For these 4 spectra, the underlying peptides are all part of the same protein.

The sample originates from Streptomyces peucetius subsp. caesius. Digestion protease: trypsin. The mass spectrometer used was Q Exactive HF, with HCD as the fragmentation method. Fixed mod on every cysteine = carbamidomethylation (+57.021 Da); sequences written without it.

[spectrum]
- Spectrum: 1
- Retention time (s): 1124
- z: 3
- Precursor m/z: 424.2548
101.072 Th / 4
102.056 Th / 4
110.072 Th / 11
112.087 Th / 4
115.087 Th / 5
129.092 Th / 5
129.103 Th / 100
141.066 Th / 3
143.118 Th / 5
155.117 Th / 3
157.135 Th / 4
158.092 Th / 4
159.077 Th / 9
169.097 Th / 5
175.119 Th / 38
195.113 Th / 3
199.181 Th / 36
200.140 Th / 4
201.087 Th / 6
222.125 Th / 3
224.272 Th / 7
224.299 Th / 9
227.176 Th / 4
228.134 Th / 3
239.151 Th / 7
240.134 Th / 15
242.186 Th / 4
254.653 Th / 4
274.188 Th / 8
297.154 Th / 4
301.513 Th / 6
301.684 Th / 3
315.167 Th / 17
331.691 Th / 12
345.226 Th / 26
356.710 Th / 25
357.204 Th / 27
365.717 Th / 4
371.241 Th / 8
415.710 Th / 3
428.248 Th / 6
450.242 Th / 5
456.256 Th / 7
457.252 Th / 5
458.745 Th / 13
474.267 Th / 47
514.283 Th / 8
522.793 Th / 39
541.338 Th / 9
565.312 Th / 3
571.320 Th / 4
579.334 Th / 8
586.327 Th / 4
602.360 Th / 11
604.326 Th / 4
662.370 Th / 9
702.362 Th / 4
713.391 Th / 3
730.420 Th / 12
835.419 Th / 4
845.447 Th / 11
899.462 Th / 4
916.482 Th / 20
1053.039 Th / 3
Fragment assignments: 474.27 [y4] | 522.79 [y9^2+] | 175.12 [y1] | 199.18 [a2] | 357.20 [y6-NH3^2+] | 345.23 [y3] | 356.71 [y6-H2O^2+] | 916.48 [y8] | 315.17 [internal KAD] | 458.75 [y8^2+] | 730.42 [y6] | 845.45 [y7] | 602.36 [y5] | 541.34 [b5] | 514.28 [y9-NH3^2+] | 579.33 [y10^2+] | 274.19 [y2] | 456.26 [y4-H2O] | 201.09 [internal EA] | 428.25 [internal LKAD] | 242.19 [internal LK] | 158.09 [y1-NH3] | 112.09 [imm. R-NH3] | 102.06 [imm. E] | 899.46 [y8-NH3] | 227.18 [b2] | 200.14 [internal KA] | 365.72 [y6^2+] | 101.07 [imm. Q] | 301.68 [y5^2+] | 713.39 [y6-NH3]
First choice: LLKADQKEAVR (99%)

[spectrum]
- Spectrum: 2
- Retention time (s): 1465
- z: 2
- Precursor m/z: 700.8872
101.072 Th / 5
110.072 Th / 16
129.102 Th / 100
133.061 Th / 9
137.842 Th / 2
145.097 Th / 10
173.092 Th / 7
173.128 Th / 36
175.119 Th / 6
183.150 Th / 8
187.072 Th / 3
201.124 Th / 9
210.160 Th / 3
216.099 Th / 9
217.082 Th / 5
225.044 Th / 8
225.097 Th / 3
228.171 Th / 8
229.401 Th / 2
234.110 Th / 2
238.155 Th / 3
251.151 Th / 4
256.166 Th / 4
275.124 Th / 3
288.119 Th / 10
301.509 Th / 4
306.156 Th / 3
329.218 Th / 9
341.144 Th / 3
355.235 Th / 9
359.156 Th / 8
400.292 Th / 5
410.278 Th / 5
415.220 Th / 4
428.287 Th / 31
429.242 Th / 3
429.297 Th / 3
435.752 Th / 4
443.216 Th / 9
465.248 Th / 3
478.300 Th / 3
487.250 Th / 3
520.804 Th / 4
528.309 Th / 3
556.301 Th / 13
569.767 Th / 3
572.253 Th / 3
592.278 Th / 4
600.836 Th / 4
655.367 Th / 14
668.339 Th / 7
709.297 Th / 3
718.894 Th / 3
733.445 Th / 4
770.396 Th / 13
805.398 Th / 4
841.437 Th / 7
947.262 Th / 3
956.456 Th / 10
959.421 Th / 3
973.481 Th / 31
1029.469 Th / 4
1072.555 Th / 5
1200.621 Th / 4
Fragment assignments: 173.13 [a2] | 428.29 [b4] | 973.48 [y9] | 110.07 [imm. H] | 655.37 [internal PAHHLV] | 556.30 [internal PAHHL] | 956.46 [y9-NH3] | 443.22 [internal PAHH] | 133.06 [y1] | 201.12 [b2] | 329.22 [b3] | 668.34 [y6] | 410.28 [b4-H2O] | 400.29 [a4] | 1072.56 [y10] | 733.45 [b7] | 805.40 [y7] | 600.84 [y11^2+] | 435.75 [b8^2+] | 187.07 [y2-NH3] | 306.16 [internal PAH] | 465.25 [internal HLVD] | 487.25 [y9^2+]
First choice: TVKVPAHHLVDAN (99%)

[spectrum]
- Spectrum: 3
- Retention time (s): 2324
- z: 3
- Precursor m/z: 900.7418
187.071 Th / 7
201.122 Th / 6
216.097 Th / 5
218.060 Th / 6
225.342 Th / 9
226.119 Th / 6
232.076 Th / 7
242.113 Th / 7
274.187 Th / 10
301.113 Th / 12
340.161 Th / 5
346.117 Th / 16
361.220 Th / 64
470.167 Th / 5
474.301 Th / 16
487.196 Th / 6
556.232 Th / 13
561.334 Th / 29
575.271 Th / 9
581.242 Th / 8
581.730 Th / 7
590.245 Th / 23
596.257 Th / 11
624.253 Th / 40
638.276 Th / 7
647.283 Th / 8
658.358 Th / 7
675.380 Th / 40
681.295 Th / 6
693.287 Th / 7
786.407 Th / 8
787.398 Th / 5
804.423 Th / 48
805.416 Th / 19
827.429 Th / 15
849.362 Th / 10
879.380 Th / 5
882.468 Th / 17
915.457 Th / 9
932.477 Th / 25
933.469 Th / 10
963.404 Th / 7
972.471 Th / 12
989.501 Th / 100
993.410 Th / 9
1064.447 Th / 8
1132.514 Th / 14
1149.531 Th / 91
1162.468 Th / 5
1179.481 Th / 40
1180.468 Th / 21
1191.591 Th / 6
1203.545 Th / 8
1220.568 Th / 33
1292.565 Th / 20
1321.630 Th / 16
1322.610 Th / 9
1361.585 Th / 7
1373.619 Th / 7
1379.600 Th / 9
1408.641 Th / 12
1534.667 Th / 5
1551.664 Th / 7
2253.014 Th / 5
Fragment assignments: 989.50 [y9] | 1149.53 [y10] | 361.22 [y3] | 804.42 [y7] | 675.38 [y6] | 1179.48 [b10] | 1220.57 [y11] | 561.33 [y5] | 932.48 [y8] | 590.25 [b10^2+] | 1292.57 [b11] | 474.30 [y4] | 346.12 [internal CGQ] | 1321.63 [y12] | 1132.51 [y10-NH3] | 1408.64 [y13] | 972.47 [y9-NH3] | 274.19 [y2] | 849.36 [b7] | 575.27 [y10^2+] | 1379.60 [b12] | 915.46 [y8-NH3] | 1203.55 [y11-NH3] | 581.24 [b10-H2O^2+] | 786.41 [y7-H2O] | 1064.45 [b9] | 1361.59 [b12-H2O] | 963.40 [b8] | 638.28 [b11-NH3^2+] | 1551.66 [b14] | 581.73 [b10-NH3^2+] | 232.08 [internal AC] | 658.36 [y6-NH3] | 218.06 [internal CG] | 681.30 [b12-H2O^2+] | 201.12 [internal LS] | 1534.67 [b14-NH3] | 787.40 [y7-NH3] | 216.10 [internal NT] | 1162.47 [b10-NH3]
First choice: NANWHPENTDLSTACGQENSISVR (99%)

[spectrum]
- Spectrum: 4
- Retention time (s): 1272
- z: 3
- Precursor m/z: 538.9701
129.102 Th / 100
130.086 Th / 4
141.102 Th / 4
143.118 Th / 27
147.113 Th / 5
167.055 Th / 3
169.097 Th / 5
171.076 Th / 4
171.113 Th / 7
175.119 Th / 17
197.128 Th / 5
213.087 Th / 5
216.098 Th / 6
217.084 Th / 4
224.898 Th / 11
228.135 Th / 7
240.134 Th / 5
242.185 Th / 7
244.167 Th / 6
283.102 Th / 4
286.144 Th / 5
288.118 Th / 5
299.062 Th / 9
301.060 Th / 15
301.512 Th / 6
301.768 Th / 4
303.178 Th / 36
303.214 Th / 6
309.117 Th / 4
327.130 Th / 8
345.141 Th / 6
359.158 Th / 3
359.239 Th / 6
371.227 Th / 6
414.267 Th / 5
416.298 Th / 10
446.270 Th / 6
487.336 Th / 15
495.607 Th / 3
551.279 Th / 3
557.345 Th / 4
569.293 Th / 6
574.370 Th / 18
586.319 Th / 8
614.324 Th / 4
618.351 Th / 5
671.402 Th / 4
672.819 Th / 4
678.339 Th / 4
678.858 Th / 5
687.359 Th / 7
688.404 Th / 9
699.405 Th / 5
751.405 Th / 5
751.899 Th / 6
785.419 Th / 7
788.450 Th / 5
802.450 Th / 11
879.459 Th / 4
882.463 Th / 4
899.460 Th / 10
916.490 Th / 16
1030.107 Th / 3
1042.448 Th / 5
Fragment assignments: 129.10 [y1-H2O] | 574.37 [y5] | 916.49 [y8] | 487.34 [y4] | 802.45 [y7] | 899.46 [y8-NH3] | 416.30 [y3] | 688.40 [y6] | 586.32 [b5] | 327.13 [internal ETN-H2O] | 242.19 [b2] | 687.36 [y12^2+] | 785.42 [y7-NH3] | 244.17 [y4^2+] | 371.23 [b3] | 303.21 [y2] | 345.14 [internal ETN] | 569.29 [b5-NH3] | 147.11 [y1] | 699.41 [b6] | 678.86 [y12-NH3^2+] | 751.41 [y13^2+] | 557.35 [y5-NH3] | 614.32 [y11-NH3^2+] | 130.09 [y1-NH3]
First choice: LKETNLNNNSALRK (99%)

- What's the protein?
  Lysyl oxidase family protein (OGH68_17655, A0ABY6IB94).

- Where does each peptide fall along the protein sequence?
  LLKADQKEAVR (445-455), NANWHPENTDLSTACGQENSISVR (475-498), LKETNLNNNSALRK (540-553), TVKVPAHHLVDAN (564-576).

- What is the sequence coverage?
  Coverage: 62 of 576 residues, 11%.